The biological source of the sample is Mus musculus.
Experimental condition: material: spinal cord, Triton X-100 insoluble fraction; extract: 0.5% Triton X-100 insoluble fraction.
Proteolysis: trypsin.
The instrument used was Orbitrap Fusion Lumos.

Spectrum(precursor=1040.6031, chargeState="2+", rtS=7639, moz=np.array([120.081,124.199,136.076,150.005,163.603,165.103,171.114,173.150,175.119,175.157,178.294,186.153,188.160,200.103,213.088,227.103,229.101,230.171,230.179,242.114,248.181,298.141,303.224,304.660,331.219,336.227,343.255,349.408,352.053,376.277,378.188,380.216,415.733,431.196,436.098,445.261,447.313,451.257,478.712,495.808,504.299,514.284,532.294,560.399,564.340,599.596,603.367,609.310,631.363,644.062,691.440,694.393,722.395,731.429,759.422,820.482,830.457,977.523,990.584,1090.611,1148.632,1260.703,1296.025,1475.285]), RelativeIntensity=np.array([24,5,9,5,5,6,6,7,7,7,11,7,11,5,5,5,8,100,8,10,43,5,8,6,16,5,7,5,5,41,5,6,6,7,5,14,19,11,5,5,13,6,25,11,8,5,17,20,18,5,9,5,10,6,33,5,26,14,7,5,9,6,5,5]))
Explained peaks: 376.28 = y1, 447.31 = y2, 560.40 = y3, 691.44 = y4, 820.48 = y5, 990.58 = y7, 331.22 = b1, 445.26 = b2, 532.29 = b3, 631.36 = b4, 759.42 = b5, 830.46 = b6, 977.52 = b7, 1090.61 = b8, 514.28 = b3-H2O, 303.22 = a1, 504.30 = a3, 603.37 = a4, 731.43 = a5, 171.11 = int. LG, 200.10 = int. QA, 431.20 = int. GLEM, 120.08 = imm(F), 230.17 = cleaved tag
Proposed sequence: [+229.1629]-TNSVQAFLGLEMLAK[+229.1629]
Assignment confidence: confident
Chemical formula: C88[13C]8H160N20[15N]2O26S
Theoretical neutral mass: 2079.1804 Da
Mass error: +5.4 ppm
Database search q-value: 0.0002
Measured neutral mass: 2079.192 Da